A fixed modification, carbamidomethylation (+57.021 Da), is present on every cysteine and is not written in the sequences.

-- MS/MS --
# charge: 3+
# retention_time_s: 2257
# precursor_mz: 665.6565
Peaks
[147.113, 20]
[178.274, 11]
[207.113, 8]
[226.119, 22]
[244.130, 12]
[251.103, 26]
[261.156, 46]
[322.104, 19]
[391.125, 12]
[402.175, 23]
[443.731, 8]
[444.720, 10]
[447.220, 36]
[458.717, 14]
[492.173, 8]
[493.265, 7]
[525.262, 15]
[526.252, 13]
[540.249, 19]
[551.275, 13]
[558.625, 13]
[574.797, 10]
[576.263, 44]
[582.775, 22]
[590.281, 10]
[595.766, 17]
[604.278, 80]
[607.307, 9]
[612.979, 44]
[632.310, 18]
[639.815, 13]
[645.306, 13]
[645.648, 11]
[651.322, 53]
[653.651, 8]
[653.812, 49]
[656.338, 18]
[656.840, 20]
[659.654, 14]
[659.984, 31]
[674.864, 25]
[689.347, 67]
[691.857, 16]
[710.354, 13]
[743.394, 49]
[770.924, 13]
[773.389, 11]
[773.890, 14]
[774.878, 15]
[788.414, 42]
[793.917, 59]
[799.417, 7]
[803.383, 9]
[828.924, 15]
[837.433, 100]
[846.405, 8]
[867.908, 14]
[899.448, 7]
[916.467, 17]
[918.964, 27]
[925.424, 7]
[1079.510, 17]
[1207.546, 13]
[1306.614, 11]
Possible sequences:
#1 [Carbamyl]-DYSTHRLYQVLEGENK | 80%
#2 something else | 20%
Observed mass: 1993.948 Da
Identified fragments:
| m/z | ion |
|---|---|
| 147.113 | y1 |
| 261.156 | y2 |
| 447.220 | y4 |
| 576.263 | y5 |
| 689.347 | y6 |
| 788.414 | y7 |
| 916.467 | y8 |
| 674.864 | y11²⁺ |
| 743.394 | y12²⁺ |
| 793.917 | y13²⁺ |
| 837.433 | y14²⁺ |
| 558.625 | y14³⁺ |
| 918.964 | y15²⁺ |
| 612.979 | y15³⁺ |
| 322.104 | b2 |
| 402.175 | b6²⁺ |
| 458.717 | b7²⁺ |
| 540.249 | b8²⁺ |
| 1207.546 | b9 |
| 604.278 | b9²⁺ |
| 1306.614 | b10 |
| 653.812 | b10²⁺ |
| 710.354 | b11²⁺ |
| 774.878 | b12²⁺ |
| 803.383 | b13²⁺ |
| 867.908 | b14²⁺ |
| 244.130 | y2-NH3 |
| 899.448 | y8-NH3 |
| 828.924 | y14-NH3²⁺ |
| 391.125 | b3-H2O |
| 492.173 | b4-H2O |
| 595.766 | b9-NH3²⁺ |
| 645.306 | b10-NH3²⁺ |
| 659.654 | prec-H2O³⁺ |
| 659.984 | prec-NH3³⁺ |
| 251.103 | int YS |

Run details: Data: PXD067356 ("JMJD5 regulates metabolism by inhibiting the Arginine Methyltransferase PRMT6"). Species listed for the study: Homo sapiens and Mus musculus. Conditions of this sample: genotype: JMJD5 wild type. The protease used was trypsin. Instrument and fragmentation method: Orbitrap Fusion Lumos, HCD.